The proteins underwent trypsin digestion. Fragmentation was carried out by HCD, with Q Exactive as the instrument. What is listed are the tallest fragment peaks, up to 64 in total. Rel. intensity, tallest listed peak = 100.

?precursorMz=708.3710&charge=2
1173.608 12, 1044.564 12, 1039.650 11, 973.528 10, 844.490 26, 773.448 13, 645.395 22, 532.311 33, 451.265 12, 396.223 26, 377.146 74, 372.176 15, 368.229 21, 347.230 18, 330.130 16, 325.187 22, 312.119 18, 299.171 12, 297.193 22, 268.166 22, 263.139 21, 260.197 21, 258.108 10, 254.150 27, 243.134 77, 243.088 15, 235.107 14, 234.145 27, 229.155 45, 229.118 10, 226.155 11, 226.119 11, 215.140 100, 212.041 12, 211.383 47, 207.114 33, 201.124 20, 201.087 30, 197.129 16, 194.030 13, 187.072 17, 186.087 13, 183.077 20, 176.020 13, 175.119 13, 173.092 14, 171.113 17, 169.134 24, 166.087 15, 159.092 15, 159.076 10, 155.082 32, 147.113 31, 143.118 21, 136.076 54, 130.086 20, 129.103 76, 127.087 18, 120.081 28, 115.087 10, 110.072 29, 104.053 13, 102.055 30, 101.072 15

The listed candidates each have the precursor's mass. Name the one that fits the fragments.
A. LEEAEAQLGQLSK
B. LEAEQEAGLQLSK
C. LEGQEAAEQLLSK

A fits best. Matched b and y ions: 12 for A, 7 for B and 5 for C.

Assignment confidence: very high, 99%
Peak annotations:
mz,ion
101.072,imm Q
102.055,imm E
129.103,y1-18
130.086,y1-17
147.113,y1
215.140,a2
234.145,y2
243.134,b2
299.171,int. QLG
312.119,int. EEA-18
330.130,int. EEA
347.230,y3
372.176,b3
532.311,y5
645.395,y6
773.448,y7
844.490,y8
973.528,y9
1044.564,y10
1173.608,y11